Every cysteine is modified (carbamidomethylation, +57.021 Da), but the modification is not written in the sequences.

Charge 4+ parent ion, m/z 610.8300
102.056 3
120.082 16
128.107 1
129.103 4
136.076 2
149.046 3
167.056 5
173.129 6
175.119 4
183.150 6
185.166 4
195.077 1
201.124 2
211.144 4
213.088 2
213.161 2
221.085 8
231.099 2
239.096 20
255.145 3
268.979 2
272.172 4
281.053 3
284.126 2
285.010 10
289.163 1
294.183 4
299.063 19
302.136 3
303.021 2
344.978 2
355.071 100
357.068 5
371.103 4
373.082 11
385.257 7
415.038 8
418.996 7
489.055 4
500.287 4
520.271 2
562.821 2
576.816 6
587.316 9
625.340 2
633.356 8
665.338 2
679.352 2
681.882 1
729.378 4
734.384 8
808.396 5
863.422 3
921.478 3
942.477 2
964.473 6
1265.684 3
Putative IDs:
1) VTGNFKHASPILPITEFSDIPR via the M+1 peak, probable, 90%
Formula: C112H175N29O32
Calculated monoisotopic mass: 2438.2958 Da
Matched intensity: 25%
From protein: Lamina-associated polypeptide 2, isoforms beta/gamma (TMPO, P42167)
Location: 298-319
Taxon: Homo sapiens
Peak assignments:
102.056 3 immonium E
120.082 16 immonium F
128.107 1 unknown
129.103 4 unknown
136.076 2 unknown
149.046 3 unknown
167.056 5 unknown
173.129 6 a2+
175.119 4 y1+
183.150 6 unknown
185.166 4 unknown
195.077 1 unknown
201.124 2 b2+
211.144 4 unknown
213.088 2 unknown
213.161 2 unknown
221.085 8 unknown
231.099 2 unknown
239.096 20 unknown
255.145 3 y2-NH3+
268.979 2 unknown
272.172 4 y2+
281.053 3 unknown
284.126 2 unknown
285.010 10 unknown
289.163 1 unknown
294.183 4 unknown
299.063 19 unknown
302.136 3 unknown
303.021 2 unknown
344.978 2 unknown
355.071 100 unknown
357.068 5 unknown
371.103 4 unknown
373.082 11 unknown
385.257 7 y3+
415.038 8 unknown
418.996 7 unknown
489.055 4 unknown
500.287 4 y4+
520.271 2 b10++
562.821 2 unknown
576.816 6 b11++
587.316 9 y5+
625.340 2 unknown
633.356 8 b12++
665.338 2 unknown
679.352 2 unknown
681.882 1 b13++
729.378 4 unknown
734.384 8 y6+
808.396 5 unknown
863.422 3 y7+
921.478 3 unknown
942.477 2 b9+
964.473 6 y8+
1265.684 3 unknown

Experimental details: Species of origin: Homo sapiens. Sample conditions: material: peripheral blood mononuclear cells; treatment: inflammatory stimulation plus dexamethasone; extract: cytoplasmic proteins. The proteins had been digested by trypsin. Fragment ions were generated by HCD.